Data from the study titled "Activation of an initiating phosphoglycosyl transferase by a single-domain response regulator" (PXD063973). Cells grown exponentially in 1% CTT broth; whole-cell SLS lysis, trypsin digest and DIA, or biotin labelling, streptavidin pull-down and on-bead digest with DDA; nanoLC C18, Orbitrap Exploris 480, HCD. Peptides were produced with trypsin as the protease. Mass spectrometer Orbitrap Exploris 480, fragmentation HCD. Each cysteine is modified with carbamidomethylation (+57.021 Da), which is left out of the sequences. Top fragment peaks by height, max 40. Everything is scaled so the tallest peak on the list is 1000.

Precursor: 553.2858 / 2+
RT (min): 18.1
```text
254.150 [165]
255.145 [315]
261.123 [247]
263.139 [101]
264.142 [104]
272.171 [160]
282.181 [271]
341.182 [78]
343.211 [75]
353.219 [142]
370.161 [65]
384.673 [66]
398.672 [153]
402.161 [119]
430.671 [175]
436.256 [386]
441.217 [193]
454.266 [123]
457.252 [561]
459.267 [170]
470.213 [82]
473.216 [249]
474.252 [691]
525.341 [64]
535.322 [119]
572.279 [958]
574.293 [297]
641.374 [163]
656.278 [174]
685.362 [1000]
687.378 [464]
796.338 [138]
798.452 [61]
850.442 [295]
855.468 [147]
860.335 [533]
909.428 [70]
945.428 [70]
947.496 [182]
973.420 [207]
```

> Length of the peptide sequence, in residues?
It has 11 residues.

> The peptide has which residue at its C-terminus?
That is arginine (R).

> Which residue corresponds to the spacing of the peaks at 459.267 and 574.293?
They sit 115.026 apart, and that matches aspartate (D) (residue mass 115.027).

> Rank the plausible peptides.
SAPYLDAGGVR (99%)

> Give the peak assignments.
{"474.252": "y9^2", "687.378": "y7", "574.293": "y6", "850.442": "y8", "947.496": "y9", "459.267": "y5"}
Further peaks fit a co-eluting peptide: AGGHFGEM[Oxidation]GLIDNAPR, charge 3, m/z 553.26; its peaks: y2 272.171, y3 343.211, y4 457.252, b5 470.213, y5 572.279, b7 656.278, y6 685.362, y7 798.452, y8 855.468, b9 860.335, b10 973.420